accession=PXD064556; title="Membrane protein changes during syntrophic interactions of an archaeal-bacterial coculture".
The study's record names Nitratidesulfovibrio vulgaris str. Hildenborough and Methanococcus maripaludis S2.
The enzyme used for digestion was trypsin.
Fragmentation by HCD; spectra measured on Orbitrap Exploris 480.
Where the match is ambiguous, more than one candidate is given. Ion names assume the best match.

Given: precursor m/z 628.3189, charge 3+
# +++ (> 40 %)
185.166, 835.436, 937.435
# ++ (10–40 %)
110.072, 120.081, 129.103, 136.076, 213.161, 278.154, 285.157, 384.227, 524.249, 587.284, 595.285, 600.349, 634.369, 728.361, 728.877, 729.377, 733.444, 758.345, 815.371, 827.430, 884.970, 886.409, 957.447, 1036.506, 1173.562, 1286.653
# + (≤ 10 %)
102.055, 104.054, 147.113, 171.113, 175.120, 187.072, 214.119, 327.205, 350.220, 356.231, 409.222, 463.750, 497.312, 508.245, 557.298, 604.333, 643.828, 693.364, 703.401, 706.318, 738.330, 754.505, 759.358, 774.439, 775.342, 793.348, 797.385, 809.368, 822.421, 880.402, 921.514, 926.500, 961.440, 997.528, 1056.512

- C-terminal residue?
  Arginine, R.

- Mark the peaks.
  y1 +R = 175.120 | y3 +AY = 409.222 | y4 +D = 524.249 | y5 +A = 595.285 | y6 +Y = 758.345 | y7 +G = 815.371 | y8 +A = 886.409 | y9 +A = 957.447 | y10 +V = 1056.512 | b2 +DA = 187.072 | b7 = 728.361 | b8 +V = 827.430 | b9 +V = 926.500 | b9(2+) = 463.750 | b10 +A = 997.528 | internal-NKI = 356.231 | immonium E = 102.055 | immonium Y = 136.076

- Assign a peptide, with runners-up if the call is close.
  * DAGENKIVVAAGYADAYR (prob. 0.99)
Another precursor seems to contribute: LVGGVAVIHVGAATETEMK (3+, m/z 628.01): y1 = 147.113 | b2 = 213.161 | y2 = 278.154 | b4 = 327.205 | b6 = 497.312 | y4 = 508.245 | y9 = 937.435 | y10 = 1036.506 | y11 = 1173.562 | y12 = 1286.653